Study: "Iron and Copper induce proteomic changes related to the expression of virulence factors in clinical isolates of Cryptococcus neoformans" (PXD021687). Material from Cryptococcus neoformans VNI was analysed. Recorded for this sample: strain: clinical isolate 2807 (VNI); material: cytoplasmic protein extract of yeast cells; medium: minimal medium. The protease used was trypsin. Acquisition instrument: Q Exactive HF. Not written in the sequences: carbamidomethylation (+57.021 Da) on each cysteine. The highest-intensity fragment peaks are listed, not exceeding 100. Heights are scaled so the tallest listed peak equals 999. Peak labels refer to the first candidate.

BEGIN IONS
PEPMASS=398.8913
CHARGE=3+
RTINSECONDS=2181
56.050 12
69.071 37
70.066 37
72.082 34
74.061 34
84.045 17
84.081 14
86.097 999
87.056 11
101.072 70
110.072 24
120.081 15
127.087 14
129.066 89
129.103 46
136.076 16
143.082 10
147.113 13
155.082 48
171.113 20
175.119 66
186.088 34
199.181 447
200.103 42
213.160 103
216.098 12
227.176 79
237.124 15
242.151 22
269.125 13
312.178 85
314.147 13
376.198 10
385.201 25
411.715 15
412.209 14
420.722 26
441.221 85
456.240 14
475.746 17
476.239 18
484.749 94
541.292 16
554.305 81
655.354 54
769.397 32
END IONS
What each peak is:
y1+ +R: 175.119
y2+ +H: 312.178
y3+ +E: 441.221
y4+ +L: 554.305
y5+ +T: 655.354
y6+ +N: 769.397
y6++: 385.201
y7++ +A: 420.722
y8++ +A: 456.240
y9++ +G: 484.749
y10++ +I: 541.292
b2+ +II: 227.176
y6-H2O++: 376.198
y7-H2O++: 411.715
y7-NH3++: 412.209
y9-H2O++: 475.746
y9-NH3++: 476.239
a2+: 199.181
int. GA-CO: 101.072
int. GA: 129.066
int. AA: 143.082
int. IG: 171.113
int. AN: 186.088
int. GAA: 200.103
int. NT: 216.098
int. IGA: 242.151
int. GAAN: 314.147
imm(T): 74.061
imm(E-H2O): 84.045
imm(L/I): 86.097
imm(N): 87.056
imm(H): 110.072
Putative IDs: {"IIGAANTLEHR": "99%"}
Mods: none; Theoretical neutral mass: 1193.6517 Da; Precursor error: +0.3 ppm; Backbone bonds with an ion: 10 of 10; Source protein: Inorganic pyrophosphatase (CNAG_02545, J9VM09); Protein positions: 29-39; Stretches of unproven order: none